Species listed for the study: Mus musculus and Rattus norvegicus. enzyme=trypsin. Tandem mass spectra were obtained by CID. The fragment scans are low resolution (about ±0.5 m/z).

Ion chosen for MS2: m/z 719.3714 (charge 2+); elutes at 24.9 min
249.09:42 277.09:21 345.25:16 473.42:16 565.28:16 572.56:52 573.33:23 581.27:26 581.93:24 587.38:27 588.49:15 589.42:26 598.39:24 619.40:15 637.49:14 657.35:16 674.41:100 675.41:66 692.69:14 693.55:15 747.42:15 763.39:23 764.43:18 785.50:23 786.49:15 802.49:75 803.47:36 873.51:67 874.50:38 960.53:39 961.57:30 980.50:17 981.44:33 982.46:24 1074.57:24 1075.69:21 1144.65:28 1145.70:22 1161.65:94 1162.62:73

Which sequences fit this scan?
YISNSAQSNGAVVK
Confidence in the match: 99%

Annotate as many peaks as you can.
345.25 y3, 473.42 y5, 587.38 y6, 674.41 y7, 802.49 y8, 873.51 y9, 960.53 y10, 1074.57 y11, 1161.65 y12, 581.27 y12 2+, 277.09 b2, 565.28 b5, 764.43 b7, 657.35 y7-NH3, 785.50 y8-NH3, 1144.65 y12-NH3, 619.40 b6-NH3, 747.42 b7-NH3, 249.09 a2, 786.49 y8-NH3 13C, 803.47 y8 13C, 874.50 y9 13C, 961.57 y10 13C, 1145.70 y12-NH3 13C, 1162.62 y12 13C

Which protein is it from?
Neurexin-1 (Nrxn1, Q9CS84, Mus musculus), residues 1478 to 1491; it is shared, with other genes numbering 5.

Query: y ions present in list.
y3, y5, y6, y7, y8, y9, y10, y11 and y12.

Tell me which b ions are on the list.
b2, b5 and b7.

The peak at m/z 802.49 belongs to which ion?
m/z 802.49 is assigned as y8, that is, the last 8 residues (QSNGAVVK), charge 1+.